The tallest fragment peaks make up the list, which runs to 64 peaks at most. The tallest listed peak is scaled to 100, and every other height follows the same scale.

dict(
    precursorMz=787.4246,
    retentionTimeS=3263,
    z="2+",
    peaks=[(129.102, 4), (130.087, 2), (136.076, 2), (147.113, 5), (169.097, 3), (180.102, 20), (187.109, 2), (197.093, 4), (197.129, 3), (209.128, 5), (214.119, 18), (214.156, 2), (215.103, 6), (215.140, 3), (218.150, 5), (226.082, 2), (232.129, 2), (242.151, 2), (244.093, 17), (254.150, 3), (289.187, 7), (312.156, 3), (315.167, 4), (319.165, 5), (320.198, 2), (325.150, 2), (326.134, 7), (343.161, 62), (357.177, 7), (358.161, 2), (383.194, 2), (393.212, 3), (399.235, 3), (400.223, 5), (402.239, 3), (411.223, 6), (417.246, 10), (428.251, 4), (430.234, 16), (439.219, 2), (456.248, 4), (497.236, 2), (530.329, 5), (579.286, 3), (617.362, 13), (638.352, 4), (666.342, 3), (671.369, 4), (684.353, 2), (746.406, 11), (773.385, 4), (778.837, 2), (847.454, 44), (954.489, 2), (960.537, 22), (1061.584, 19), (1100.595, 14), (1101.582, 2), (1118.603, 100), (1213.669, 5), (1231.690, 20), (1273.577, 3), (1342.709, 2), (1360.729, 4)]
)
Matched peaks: 147.113 y_1+ +K | 218.150 y_2+ +A | 289.187 y_3+ +A | 417.246 y_4+ +Q | 530.329 y_5+ +I | 617.362 y_6+ +S | 746.406 y_7+ +E | 847.454 y_8+ +T | 960.537 y_9+ +L | 1061.584 y_10+ +T | 1118.603 y_11+ +G | 1231.690 y_12+ +I | 1360.729 y_13+ +Q[Deamidated] | 214.119 b_2+ +VN | 343.161 b_3+ +Q[Deamidated] | 456.248 b_4+ +I | 129.102 y_1-H2O+ | 130.087 y_1-NH3+ | 399.235 y_4-H2O+ | 400.223 y_4-NH3+ | 1100.595 y_11-H2O+ | 1101.582 y_11-NH3+ | 1213.669 y_12-H2O+ | 197.093 b_2-NH3+ | 325.150 b_3-H2O+ | 326.134 b_3-NH3+ | 439.219 b_4-NH3+ | 315.167 a_3+ | 428.251 a_4+ | 197.129 int(TL-H2O) | 214.156 int(IQ-CO) | 215.140 int(TL) | 242.151 int(IQ) | 244.093 int(NQ[Deamidated]) | 357.177 int(NQ[Deamidated]I)
Best match: VNQ[Deamidated]IGTLTESIQAAK
Chance of being right: 75%
Alternative assignments: VN[Deamidated]QIGTLTESIQAAK (confidence 20%)
From protein: Enolase (SMACR_00379, A0A8S8ZQ61) | Precursor neutral mass: 1572.835 Da

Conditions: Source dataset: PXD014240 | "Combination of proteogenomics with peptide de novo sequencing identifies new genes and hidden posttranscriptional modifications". Origin (species): Sordaria macrospora. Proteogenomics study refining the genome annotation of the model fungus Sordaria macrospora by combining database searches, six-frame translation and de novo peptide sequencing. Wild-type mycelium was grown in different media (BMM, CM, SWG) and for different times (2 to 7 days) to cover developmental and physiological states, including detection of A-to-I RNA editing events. Protease used: trypsin.